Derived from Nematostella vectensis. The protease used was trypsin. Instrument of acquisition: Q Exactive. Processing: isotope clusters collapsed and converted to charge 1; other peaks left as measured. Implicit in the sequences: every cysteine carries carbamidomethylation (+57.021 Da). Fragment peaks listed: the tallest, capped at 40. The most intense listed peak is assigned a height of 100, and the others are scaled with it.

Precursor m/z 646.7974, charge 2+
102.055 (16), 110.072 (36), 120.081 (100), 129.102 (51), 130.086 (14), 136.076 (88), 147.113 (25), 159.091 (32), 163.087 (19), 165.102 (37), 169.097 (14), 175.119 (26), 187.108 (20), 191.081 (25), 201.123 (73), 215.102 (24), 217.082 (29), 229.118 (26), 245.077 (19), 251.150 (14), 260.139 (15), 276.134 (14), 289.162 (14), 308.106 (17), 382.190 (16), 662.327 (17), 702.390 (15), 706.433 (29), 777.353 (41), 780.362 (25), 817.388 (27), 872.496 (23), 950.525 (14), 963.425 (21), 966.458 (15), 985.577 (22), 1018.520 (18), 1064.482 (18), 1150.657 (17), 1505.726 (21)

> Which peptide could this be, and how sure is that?
1. DITWDQVMER (highly likely)

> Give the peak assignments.
y1 175.119, y5 662.327, y6 777.353, y7 963.425, y8 1064.482, b2 229.118, a2 201.123, E immonium 102.055, W immonium 159.091

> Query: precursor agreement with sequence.
theoretical_mz=646.8006; error=-5.0 ppm.

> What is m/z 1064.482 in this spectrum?
At m/z 1064.482: y8, corresponding to the last 8 residues (TWDQVMER), charge 1+.

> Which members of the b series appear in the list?
b2.